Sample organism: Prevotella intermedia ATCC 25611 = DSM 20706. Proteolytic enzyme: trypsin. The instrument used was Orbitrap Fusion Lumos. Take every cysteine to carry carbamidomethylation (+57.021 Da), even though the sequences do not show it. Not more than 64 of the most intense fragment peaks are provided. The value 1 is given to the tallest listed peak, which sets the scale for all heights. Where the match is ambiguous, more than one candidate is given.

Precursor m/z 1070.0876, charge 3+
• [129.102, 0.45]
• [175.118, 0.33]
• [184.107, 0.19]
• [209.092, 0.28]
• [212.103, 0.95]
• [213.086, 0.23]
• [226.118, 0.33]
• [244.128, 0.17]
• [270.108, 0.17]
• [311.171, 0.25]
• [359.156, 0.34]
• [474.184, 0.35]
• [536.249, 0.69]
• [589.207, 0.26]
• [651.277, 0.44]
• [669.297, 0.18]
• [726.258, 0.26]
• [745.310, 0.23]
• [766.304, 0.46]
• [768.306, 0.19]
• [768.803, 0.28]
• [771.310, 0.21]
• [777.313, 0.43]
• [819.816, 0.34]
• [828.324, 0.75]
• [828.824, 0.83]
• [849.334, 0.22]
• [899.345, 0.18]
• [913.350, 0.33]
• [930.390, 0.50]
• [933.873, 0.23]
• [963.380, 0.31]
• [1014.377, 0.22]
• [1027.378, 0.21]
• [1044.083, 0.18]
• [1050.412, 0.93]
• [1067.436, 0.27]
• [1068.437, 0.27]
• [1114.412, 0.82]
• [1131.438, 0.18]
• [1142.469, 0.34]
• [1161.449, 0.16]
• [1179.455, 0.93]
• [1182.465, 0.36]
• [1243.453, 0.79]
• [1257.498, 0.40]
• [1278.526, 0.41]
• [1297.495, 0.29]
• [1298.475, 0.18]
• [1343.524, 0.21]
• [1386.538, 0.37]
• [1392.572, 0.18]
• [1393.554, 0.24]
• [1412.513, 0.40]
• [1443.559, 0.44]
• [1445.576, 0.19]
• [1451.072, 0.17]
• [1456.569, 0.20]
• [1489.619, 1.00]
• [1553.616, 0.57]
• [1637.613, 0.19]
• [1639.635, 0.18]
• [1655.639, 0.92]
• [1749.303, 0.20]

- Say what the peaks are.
  - y13-CH4SO, 1489.619
- internal PN, 212.103
- y9-CH4SO, 1050.412
- y10-CH4SO, 1179.455
- b15, 1655.639
- b15(2+) iso1, 828.824
- y9, 1114.412
- y10, 1243.453
- b15(2+), 828.324
- y4, 536.249
- y13, 1553.616
- b8, 930.390
- y6, 766.304
- y5, 651.277
- b13, 1443.559
- y13(2+), 777.313
- y11-CH4SO, 1278.526
- b11, 1257.498
- b12, 1386.538
- b4, 474.184
- b15-NH3(2+), 819.816
- b10, 1142.469
- b3, 359.156
- b2-H2O, 226.118
- y1, 175.118
- y8-CH4SO, 963.380
- y13-NH3(2+), 768.803
- b5, 589.207
- internal PNV, 311.171
- internal PD, 213.086
- b17(2+), 933.873
- y13-CH4SO(2+), 745.310
- y7-CH4SO, 849.334
- y8, 1027.378
- y12, 1456.569
- y13-H2O(2+), 768.306
- internal PN-CO, 184.107
- y12-CH4SO, 1392.572
- b2, 244.128
- internal GPD, 270.108

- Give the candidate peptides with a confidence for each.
  DKDDDNARPDDEGPDPNVESNM[Oxidation]DDTMER
Probability correct: 99%